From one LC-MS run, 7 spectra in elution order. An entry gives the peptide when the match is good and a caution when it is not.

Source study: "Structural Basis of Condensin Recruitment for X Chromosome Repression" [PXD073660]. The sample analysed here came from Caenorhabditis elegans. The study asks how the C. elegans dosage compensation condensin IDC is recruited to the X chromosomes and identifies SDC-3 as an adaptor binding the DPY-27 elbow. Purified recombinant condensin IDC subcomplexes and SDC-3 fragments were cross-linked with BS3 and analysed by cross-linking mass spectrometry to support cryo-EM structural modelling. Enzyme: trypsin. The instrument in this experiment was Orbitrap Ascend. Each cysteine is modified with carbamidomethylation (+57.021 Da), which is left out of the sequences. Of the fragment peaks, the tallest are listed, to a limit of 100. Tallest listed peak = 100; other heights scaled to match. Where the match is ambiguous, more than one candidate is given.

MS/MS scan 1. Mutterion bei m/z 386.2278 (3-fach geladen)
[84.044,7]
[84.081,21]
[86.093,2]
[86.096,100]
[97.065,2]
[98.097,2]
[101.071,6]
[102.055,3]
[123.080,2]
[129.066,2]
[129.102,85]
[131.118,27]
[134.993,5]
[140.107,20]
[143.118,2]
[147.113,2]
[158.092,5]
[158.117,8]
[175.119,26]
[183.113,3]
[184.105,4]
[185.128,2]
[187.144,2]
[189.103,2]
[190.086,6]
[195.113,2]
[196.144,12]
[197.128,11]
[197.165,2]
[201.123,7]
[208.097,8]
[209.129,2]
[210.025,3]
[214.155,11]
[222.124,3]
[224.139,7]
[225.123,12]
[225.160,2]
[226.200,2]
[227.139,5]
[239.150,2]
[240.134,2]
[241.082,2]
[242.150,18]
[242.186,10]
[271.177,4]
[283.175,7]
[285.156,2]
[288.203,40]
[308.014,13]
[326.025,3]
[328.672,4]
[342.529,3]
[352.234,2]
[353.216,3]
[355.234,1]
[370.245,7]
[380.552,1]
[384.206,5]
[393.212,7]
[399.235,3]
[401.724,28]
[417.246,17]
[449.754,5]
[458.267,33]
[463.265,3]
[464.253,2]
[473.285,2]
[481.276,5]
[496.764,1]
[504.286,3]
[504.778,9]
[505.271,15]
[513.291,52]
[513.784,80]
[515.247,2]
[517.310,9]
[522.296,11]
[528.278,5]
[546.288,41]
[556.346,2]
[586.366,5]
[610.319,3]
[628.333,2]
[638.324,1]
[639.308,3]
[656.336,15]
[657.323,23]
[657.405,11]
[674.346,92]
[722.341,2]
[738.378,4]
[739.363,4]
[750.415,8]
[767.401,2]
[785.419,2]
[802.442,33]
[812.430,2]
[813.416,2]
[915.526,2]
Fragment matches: 84.04 = imm E-H2O | 84.08 = imm K-NH3 | 86.10 = imm L/I | 101.07 = imm Q | 102.06 = imm E | 158.09 = y1-NH3+ | 175.12 = y1+ | 209.13 = y3++ | 214.16 = a2+ | 224.14 = b2-H2O+ | 225.12 = b2-NH3+ | 242.15 = b2+ | 242.19 = internal-LK | 271.18 = y2-NH3+ | 288.20 = y2+ | 328.67 = y5-H2O++ | 355.23 = b3+ | 370.25 = internal-QLK | 380.55 = p-NH3+++ | 393.21 = y6-NH3++ | 399.24 = y3-H2O+ | 401.72 = y6++ | 417.25 = y3+ | 449.75 = y7-NH3++ | 458.27 = y7++ | 513.29 = y8-H2O++ | 513.78 = y8-NH3++ | 515.25 = internal-KQEE | 522.30 = y8++ | 528.28 = y4-H2O+ | 546.29 = y4+ | 656.34 = y5-H2O+ | 657.32 = y5-NH3+ | 674.35 = y5+ | 785.42 = y6-NH3+ | 802.44 = y6+ | 915.53 = y7+
ID: LQLKQEEIR
Reliability: 0.99
Also possible: none
Explained intensity: 66% | Protein: Chromosome condensation protein dpy-27 (dpy-27, P48996)

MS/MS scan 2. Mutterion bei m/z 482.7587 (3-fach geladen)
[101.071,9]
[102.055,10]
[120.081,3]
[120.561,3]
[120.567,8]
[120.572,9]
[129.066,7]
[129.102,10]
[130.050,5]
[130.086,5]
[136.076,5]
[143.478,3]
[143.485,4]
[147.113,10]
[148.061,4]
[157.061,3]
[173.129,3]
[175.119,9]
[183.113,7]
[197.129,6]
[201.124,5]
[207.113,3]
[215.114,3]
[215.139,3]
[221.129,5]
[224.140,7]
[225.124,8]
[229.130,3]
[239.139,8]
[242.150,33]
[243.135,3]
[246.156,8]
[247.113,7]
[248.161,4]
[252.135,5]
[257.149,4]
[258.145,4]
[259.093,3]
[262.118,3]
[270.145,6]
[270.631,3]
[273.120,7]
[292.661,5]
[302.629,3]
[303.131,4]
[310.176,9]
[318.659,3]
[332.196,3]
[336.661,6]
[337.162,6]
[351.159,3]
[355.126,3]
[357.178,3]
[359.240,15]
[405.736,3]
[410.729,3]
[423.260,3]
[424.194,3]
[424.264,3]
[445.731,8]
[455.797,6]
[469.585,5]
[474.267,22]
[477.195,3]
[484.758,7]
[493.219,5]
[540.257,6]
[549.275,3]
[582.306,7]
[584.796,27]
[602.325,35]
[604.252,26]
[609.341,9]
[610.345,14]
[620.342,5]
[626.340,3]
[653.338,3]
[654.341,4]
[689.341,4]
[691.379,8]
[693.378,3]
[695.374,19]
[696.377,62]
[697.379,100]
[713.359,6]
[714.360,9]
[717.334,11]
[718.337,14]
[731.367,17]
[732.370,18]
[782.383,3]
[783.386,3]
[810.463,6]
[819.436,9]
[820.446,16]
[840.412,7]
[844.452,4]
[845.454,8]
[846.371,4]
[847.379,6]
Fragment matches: nothing assigned
ID: no confident match

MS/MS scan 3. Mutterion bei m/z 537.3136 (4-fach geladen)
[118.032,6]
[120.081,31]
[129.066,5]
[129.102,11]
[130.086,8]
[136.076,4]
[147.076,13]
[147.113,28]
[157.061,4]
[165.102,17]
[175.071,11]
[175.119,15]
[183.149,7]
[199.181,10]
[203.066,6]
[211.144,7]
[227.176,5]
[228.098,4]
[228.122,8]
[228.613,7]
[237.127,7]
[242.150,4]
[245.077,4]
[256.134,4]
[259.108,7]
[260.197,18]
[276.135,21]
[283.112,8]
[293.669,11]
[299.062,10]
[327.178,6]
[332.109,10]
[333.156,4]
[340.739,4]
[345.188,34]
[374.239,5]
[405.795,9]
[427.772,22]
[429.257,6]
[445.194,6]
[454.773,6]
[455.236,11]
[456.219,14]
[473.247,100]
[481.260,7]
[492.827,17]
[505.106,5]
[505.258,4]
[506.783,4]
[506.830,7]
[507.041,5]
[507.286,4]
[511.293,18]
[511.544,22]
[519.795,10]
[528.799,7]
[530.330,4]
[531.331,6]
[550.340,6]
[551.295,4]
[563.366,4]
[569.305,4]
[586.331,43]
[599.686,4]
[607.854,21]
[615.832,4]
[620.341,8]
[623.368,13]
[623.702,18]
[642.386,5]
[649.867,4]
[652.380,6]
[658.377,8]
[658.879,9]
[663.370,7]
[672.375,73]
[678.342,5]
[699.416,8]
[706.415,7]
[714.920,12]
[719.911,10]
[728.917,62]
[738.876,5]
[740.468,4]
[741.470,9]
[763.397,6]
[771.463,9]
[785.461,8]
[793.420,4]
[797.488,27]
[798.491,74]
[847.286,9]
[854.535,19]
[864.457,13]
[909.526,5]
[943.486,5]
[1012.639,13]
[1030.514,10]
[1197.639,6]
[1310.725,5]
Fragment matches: nothing assigned
ID: unidentified

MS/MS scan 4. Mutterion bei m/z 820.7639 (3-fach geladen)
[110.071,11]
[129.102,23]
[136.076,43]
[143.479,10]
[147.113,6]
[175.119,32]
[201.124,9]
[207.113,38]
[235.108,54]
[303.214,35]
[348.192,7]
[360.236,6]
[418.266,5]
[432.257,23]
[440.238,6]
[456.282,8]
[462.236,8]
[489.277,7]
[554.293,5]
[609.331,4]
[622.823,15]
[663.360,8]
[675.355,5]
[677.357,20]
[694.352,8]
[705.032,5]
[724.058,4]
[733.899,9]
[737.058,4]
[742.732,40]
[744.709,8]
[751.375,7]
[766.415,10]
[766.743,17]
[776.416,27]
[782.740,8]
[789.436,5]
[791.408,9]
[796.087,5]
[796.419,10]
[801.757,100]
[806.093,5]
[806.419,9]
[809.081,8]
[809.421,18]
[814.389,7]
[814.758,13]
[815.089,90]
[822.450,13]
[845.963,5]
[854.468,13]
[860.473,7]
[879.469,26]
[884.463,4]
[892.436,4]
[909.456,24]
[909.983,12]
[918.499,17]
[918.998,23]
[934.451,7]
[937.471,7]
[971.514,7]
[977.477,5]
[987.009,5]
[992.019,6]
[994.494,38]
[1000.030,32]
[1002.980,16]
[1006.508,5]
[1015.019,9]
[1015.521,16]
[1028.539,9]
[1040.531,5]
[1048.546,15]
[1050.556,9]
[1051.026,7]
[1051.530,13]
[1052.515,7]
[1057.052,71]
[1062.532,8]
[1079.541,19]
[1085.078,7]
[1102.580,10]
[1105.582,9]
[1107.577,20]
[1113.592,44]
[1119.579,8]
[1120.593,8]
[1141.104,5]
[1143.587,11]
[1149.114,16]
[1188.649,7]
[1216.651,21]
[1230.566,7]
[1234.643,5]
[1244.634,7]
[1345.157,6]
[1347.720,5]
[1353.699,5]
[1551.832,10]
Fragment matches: nothing assigned
ID: none found

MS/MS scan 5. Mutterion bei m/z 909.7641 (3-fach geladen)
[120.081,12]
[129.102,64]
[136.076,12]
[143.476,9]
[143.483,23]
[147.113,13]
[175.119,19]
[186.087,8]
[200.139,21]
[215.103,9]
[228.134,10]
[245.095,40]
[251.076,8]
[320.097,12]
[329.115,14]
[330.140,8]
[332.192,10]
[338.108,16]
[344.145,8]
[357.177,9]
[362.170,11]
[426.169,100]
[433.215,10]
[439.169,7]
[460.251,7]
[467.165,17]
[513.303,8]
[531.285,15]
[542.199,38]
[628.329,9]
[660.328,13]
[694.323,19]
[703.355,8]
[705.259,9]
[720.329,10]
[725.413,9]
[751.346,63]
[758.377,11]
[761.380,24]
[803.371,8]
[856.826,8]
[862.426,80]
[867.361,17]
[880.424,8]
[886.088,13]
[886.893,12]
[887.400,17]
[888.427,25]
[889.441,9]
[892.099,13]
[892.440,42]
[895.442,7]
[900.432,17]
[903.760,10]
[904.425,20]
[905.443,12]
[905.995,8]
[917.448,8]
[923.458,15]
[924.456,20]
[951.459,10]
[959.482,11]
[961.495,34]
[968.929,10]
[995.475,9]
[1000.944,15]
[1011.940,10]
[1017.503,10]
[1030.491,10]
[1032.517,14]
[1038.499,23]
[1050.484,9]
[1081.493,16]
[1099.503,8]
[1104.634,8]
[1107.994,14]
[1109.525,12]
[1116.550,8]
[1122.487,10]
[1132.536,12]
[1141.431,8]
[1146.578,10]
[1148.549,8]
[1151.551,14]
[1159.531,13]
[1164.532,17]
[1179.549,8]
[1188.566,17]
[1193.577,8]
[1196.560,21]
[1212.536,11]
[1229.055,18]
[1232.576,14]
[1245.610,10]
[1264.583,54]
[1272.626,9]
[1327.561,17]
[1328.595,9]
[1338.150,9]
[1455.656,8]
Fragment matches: 129.10 = y1-H2O+ | 147.11 = y1+ | 200.14 = b2+ | 332.19 = y3+ | 362.17 = internal-TIM[Oxidation] | 460.25 = y4+ | 513.30 = b5+ | 628.33 = b6+ | 720.33 = y6+ | 758.38 = b14++ | 803.37 = y7-CH4SO+ | 867.36 = y7+ | 886.09 = y23+++ | 888.43 = p-CH4SO+++ | 903.76 = p-H2O+++ | 995.48 = b18-H2O++ | 1000.94 = y17++ | 1017.50 = y9-CH4SO+ | 1030.49 = b10+ | 1050.48 = y18++ | 1081.49 = y9+ | 1099.50 = y19-NH3++ | 1107.99 = y19++ | 1132.54 = y20-CH4SO++ | 1159.53 = b11+ | 1164.53 = y20++ | 1212.54 = y10+ | 1229.06 = y21++ | 1232.58 = y22-CH4SO++ | 1264.58 = y22++ | 1272.63 = b12+ | 1327.56 = y11+ | 1455.66 = y12+
ID: AKAELDVSESELKDMTIM[Oxidation]MEQGQK
Reliability: 0.90
Also possible: AKAELDVSESELKDMTIMM[Oxidation]EQGQK - 0.05
The fragments leave the site open.
Explained intensity: 31% | Protein: Chromosome condensation protein dpy-27 (dpy-27, P48996)

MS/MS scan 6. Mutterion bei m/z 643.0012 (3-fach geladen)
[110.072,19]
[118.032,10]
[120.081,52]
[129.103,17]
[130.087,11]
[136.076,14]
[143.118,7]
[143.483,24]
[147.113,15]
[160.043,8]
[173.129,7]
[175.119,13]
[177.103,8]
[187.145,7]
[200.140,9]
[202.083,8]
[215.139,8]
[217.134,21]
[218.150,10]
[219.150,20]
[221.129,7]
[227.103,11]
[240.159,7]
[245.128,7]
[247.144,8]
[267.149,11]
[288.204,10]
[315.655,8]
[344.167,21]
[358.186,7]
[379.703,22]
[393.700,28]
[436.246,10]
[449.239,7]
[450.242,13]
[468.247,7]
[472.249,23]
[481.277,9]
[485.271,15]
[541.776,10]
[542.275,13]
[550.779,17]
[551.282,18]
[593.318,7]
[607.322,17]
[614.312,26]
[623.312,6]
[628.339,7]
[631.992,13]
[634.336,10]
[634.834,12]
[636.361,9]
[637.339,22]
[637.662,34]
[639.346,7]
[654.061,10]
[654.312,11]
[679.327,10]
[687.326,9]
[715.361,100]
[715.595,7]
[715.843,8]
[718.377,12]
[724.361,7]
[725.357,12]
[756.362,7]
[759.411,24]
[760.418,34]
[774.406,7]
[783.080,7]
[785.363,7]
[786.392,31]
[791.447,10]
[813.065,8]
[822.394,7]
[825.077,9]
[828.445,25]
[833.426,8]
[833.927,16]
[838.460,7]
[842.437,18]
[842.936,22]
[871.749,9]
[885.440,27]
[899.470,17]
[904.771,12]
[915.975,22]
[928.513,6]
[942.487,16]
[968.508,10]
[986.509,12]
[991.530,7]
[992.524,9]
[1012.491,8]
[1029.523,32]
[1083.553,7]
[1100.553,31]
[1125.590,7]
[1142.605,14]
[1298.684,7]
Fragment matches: nothing assigned
ID: no peptide assigned

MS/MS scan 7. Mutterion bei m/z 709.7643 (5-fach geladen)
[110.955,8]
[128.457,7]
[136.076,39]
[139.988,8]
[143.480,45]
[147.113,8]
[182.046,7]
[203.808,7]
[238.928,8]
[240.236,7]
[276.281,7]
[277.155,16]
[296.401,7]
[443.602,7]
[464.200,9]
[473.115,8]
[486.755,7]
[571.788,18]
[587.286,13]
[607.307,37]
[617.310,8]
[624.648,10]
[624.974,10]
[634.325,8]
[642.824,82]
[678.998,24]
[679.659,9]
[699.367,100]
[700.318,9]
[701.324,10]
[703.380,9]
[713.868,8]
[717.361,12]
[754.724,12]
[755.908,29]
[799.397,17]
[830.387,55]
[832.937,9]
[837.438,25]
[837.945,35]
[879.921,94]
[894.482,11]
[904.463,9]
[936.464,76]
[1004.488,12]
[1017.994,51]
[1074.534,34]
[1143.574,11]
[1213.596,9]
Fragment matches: 136.08 = imm Y | 147.11 = y1+ | 277.16 = internal-IY | 464.20 = y4+ | 571.79 = y10++ | 607.31 = y11++ | 624.65 = b17+++ | 642.82 = y12++ | 679.00 = b18+++ | 699.37 = y13++ | 700.32 = y6+ | 755.91 = y14++ | 799.40 = y7+ | 830.39 = b15++ | 837.44 = y15++ | 837.95 = y15++ iso1 | 879.92 = b16++ | 936.46 = b17++ | 1017.99 = b18++ | 1074.53 = b19++ | 1213.60 = y11+
ID: AM[Oxidation]NGVTEKDRPSVEEVIYLLAATELVHVDSDK
Reliability: 0.90
Also possible: none
Explained intensity: 73% | Protein: Condensin complex subunit 1 (dpy-28, Q9U2M1)